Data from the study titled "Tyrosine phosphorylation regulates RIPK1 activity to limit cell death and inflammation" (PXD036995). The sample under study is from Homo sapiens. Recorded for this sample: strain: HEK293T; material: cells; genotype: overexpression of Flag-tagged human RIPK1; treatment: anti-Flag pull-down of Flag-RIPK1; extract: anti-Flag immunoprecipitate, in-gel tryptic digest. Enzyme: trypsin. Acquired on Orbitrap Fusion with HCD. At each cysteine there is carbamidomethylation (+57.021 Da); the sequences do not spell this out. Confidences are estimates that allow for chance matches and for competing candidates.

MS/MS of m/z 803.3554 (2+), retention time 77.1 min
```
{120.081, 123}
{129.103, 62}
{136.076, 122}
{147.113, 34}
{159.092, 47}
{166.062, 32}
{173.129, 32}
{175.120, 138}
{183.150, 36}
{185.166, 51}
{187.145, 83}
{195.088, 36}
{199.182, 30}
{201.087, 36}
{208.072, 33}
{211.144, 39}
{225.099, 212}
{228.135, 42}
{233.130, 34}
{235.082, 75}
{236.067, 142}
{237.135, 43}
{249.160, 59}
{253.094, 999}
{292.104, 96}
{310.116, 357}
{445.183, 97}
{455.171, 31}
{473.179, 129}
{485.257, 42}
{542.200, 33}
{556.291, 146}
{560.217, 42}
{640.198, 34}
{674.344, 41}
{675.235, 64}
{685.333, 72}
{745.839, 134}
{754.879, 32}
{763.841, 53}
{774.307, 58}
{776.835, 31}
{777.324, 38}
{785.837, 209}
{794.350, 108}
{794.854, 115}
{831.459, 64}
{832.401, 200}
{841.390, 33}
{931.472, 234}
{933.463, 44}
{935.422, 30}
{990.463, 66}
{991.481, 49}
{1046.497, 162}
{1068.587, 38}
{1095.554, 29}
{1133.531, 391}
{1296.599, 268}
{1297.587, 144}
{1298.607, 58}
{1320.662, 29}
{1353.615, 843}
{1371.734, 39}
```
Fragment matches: b2 at 253.094, y11 at 1353.615, y9 at 1133.531, b3 at 310.116, y10 at 1296.599, y7 at 931.472, a2 at 225.099, y6 at 832.401, y8 at 1046.497, y4 at 556.291, y1 at 175.120, y12++ at 745.839, b4 at 473.179, imm(F) at 120.081, imm(Y) at 136.076, precursor-H2O++ 13C at 794.854, precursor-H2O++ at 794.350, a4 at 445.183, b3-H2O at 292.104, b2-H2O at 235.082, y5 at 685.333, b6 at 675.235, b7 at 774.307, y3 at 485.257, b5 at 560.217, EA internal at 201.087, HG internal at 195.088, b5-H2O at 542.200, b4-H2O at 455.171
Interpretation: DHGYSDVFEAYFR
Conf.: 0.99
Precursor error: +4.2 ppm
Explained intensity: 74%
Protein match: Xyloside xylosyltransferase 1 (XXYLT1, Q8NBI6)
Location: 362-374
Neutral mass: 1604.696 Da
Order taken from the database: Y11-F12